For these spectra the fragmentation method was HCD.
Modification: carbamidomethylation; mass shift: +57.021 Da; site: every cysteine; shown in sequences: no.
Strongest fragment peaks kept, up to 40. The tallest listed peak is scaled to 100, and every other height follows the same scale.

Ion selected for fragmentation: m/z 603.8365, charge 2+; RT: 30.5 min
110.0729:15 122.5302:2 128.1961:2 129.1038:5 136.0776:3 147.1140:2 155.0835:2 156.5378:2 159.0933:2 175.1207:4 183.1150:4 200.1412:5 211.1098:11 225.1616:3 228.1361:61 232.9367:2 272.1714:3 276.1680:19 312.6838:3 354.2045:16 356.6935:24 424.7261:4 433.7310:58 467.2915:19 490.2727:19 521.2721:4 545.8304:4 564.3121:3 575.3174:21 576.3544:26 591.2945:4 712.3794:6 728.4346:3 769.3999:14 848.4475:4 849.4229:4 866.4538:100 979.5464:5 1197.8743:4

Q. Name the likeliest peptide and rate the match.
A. LNLPGHGLETR
Estimated confidence: 0.99
Could also be: none close

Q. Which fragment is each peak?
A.
175.1207 y(1)
276.1680 y(2)
575.3174 y(5)
712.3794 y(6)
356.6935 y(6)^2
769.3999 y(7)
866.4538 y(8)
433.7310 y(8)^2
979.5464 y(9)
490.2727 y(9)^2
228.1361 b(2)
848.4475 y(8)-H2O
849.4229 y(8)-NH3
424.7261 y(8)-H2O^2
211.1098 b(2)-NH3
200.1412 a(2)
155.0835 int(PG)
591.2945 int(PGHGLE)
110.0729 immonium H

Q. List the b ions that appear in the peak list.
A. b2.

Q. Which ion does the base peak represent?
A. m/z 866.4538 corresponds to y(8), i.e. the last 8 residues (PGHGLETR), charge 1+.

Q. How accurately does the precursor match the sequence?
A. Error +5.6 ppm vs. calculated m/z 603.8331.

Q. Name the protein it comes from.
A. Kallistatin (SERPINA4, P29622), residues 128 to 138.